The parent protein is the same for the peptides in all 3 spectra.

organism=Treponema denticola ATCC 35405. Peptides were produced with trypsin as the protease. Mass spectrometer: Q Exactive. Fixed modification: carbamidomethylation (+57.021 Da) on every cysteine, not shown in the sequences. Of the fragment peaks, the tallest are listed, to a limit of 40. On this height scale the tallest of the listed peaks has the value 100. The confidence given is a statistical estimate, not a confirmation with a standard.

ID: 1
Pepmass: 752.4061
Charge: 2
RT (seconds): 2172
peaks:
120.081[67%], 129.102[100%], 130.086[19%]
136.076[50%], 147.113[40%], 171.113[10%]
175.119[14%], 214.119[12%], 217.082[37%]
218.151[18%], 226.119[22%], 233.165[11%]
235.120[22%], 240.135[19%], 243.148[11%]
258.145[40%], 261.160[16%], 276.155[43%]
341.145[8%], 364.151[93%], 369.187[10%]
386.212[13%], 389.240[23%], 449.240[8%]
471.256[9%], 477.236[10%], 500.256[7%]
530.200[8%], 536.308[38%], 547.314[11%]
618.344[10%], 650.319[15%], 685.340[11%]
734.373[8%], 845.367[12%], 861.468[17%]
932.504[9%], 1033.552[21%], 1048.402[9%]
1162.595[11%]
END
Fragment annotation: y1-H2O at 129.102, y1-NH3 at 130.086, y1 at 147.113, b2 at 214.119, y2 at 218.151, b4 at 471.256, y5 at 547.314, y6 at 618.344, y9 at 861.468, y10 at 932.504, y11 at 1033.552, y12 at 1162.595
Peptide candidates:
1. VNKETASGVASEIAK 0.99

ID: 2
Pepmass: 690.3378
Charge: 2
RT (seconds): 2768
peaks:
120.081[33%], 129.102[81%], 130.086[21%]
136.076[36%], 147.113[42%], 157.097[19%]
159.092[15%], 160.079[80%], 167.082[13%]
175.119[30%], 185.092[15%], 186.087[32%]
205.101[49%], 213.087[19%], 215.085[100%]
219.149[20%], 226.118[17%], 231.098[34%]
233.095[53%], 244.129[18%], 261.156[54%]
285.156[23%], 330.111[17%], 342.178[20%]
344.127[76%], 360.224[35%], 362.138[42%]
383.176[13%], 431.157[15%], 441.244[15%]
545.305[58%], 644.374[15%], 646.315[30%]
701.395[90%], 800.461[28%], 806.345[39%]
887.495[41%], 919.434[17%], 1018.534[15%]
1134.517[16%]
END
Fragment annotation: y1-H2O at 129.102, y1-NH3 at 130.086, y1 at 147.113, int VG at 157.097, int GQ at 186.087, a2 at 205.101, int TE-H2O at 213.087, b2-H2O at 215.085, int TE at 231.098, b2 at 233.095, y2-NH3 at 244.129, y2 at 261.156, int VGQ at 285.156, int QVN at 342.178, b3-H2O at 344.127, y3 at 360.224, b3 at 362.138, y5 at 545.305, y6 at 644.374, y7 at 701.395, y8 at 800.461, y9 at 887.495, y10 at 1018.534
Peptide candidates:
1. MTEMSVGVGQVNK 0.99

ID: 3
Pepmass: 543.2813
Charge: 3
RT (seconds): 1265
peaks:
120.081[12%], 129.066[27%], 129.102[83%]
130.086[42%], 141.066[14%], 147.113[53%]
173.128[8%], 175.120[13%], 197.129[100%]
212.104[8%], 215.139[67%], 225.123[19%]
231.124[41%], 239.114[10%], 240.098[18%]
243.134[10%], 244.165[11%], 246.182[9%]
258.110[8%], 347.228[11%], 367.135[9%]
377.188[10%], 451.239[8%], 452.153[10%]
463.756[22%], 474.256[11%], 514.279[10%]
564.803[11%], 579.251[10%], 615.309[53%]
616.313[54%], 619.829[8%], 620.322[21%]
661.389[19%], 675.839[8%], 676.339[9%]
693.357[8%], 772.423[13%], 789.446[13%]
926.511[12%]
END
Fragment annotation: y1-H2O at 129.102, y1-NH3 at 130.086, y1 at 147.113, a2 at 215.139, b2-H2O at 225.123, b2 at 243.134, y2 at 246.182, y3 at 347.228, int HQGK at 451.239, y8²⁺ at 463.756, y9²⁺ at 514.279, y10²⁺ at 564.803, y11-H2O²⁺ at 619.829, y11-NH3²⁺ at 620.322, y6 at 661.389, y12²⁺ at 693.357, y7-NH3 at 772.423, y7 at 789.446, y8 at 926.511
Peptide candidates:
1. ELEQTTHQGKETVK 0.99

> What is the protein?
Methyl-accepting chemotaxis protein (TDE_1054, Q73NU8).

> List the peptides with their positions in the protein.
ELEQTTHQGKETVK (465-478), MTEMSVGVGQVNK (652-664), VNKETASGVASEIAK (675-689).

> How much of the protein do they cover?
6% of the protein: 42 of 692 residues.